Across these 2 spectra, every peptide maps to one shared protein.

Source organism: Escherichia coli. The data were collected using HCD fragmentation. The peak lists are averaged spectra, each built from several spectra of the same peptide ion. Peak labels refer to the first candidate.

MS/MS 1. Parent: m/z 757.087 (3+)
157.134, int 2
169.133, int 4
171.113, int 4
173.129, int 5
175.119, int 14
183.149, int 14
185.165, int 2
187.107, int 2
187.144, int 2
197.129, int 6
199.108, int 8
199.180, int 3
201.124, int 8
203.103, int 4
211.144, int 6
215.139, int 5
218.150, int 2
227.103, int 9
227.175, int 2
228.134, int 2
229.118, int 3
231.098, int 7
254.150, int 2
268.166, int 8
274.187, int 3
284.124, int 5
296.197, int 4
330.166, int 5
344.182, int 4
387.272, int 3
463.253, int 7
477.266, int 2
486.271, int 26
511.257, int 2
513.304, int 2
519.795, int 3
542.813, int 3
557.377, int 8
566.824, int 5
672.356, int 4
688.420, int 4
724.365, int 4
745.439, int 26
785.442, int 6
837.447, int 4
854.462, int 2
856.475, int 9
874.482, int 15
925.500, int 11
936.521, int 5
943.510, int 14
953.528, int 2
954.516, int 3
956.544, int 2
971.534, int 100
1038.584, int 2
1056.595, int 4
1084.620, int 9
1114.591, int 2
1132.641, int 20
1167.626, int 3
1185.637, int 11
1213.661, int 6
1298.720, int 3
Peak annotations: int GL 171.113, int SL-28 173.129, y1 175.119, int LP-28 183.149, int PE-28 199.108, int LI-28 199.180, int SL 201.124, a2 203.103, int LP 211.144, int PE 227.103, int LI 227.175, b2 231.098, y2 274.187, int PEG 284.124, int SLE 330.166, b3 344.182, y3 387.272, b9-18^2 463.253, y9-18^2 477.266, y9^2 486.271, b10-18^2 519.795, y10^2 542.813, y5 557.377, b6 672.356, y6 688.420, y7 745.439, b7 785.442, b8 856.475, y8 874.482, b9-18 925.500, b9 943.510, y9-18 953.528, y9-17 954.516, y9 971.534, b10-18 1038.584, b10 1056.595, y10 1084.620, b11-18 1167.626, b11 1185.637, y11 1213.661, b12 1298.720
Matches:
1) TELKEALASLELPEGMGLIVR, secure, 99%

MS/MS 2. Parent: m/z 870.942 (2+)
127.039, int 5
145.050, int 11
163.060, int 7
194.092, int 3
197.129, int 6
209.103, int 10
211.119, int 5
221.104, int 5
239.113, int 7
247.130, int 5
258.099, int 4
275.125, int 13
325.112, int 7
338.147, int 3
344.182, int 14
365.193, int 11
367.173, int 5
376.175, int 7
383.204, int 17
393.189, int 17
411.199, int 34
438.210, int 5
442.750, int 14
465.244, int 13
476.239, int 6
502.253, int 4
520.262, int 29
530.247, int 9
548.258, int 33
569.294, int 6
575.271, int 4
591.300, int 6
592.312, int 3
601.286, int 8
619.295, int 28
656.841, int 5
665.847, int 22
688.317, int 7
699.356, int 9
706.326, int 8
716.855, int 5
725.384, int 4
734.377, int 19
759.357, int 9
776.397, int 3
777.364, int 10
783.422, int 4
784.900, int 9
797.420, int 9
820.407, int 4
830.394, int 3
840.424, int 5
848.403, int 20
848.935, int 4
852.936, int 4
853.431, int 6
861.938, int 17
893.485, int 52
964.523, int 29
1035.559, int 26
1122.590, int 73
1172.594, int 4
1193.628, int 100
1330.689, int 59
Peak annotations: int PV 197.129, int HA 209.103, int TH-28 211.119, int TH-18 221.104, int TH 239.113, y2 247.130, int HH 275.125, y3 344.182, int HASA 367.173, int THH 376.175, a4 383.204, b4-18 393.189, b4 411.199, a5 520.262, b5-18 530.247, b5 548.258, y5 569.294, a6 591.300, a6 isotope 592.312, b6-18 601.286, b6 619.295, y13-18^2 656.841, y13^2 665.847, b7-18 688.317, b14^2 699.356, b7 706.326, y14^2 734.377, b8-18 759.357, b8 777.364, y15^2 784.900, b16^2 797.420, a9 820.407, b9-18 830.394, b9 848.403, precursor-18^2 861.938, y8 893.485, y9 964.523, y10 1035.559, y11 1122.590, b12 1172.594, y12 1193.628, y13 1330.689
Matches:
1) TATHHASAAPARPQPVE, secure, 99%

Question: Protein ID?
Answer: Ribonuclease E (rne, P21513).

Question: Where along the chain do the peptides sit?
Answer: TELKEALASLELPEGMGLIVR (149-169), TATHHASAAPARPQPVE (1045-1061).

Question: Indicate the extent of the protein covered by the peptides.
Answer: 38 of 1061 residues; coverage 4%.